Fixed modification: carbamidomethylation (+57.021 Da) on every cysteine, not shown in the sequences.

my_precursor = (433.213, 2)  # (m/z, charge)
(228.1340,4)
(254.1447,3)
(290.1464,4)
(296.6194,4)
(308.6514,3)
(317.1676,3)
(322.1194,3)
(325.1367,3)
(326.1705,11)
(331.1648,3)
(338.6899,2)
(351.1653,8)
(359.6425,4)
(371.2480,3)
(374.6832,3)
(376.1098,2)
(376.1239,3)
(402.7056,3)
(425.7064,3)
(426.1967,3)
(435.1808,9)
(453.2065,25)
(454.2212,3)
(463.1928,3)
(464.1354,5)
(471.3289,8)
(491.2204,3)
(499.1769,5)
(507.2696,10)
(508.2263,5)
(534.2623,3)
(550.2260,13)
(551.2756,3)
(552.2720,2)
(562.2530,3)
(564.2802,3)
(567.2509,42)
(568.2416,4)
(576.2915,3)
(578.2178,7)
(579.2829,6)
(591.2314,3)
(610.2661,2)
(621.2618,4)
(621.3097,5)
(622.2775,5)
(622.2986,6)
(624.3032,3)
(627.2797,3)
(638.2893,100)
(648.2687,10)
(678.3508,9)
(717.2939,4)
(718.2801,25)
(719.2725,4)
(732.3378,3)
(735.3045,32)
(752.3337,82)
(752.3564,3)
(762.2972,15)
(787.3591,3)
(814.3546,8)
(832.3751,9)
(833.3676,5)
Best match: LNANYDR
Estimated confidence: high
Runners-up: nothing close
Modifications: none
From protein: TonB-dependent receptor (CCNA_02048, A0A0H3C9P0)
Measured neutral mass: 864.411 Da
Labelled peaks:
290.15,y2
453.21,y3
567.25,y4
638.29,y5
752.33,y6
228.13,b2
550.23,y4-NH3
621.26,y5-NH3
735.30,y6-NH3
463.19,int. NANY

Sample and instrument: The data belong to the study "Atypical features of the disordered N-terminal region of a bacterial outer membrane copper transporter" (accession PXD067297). Organism of origin: Caulobacter vibrioides NA1000. Conditions of this sample: strain: NA1000; medium: PYE. Cleavage enzyme: trypsin. Instrument: timsTOF Pro.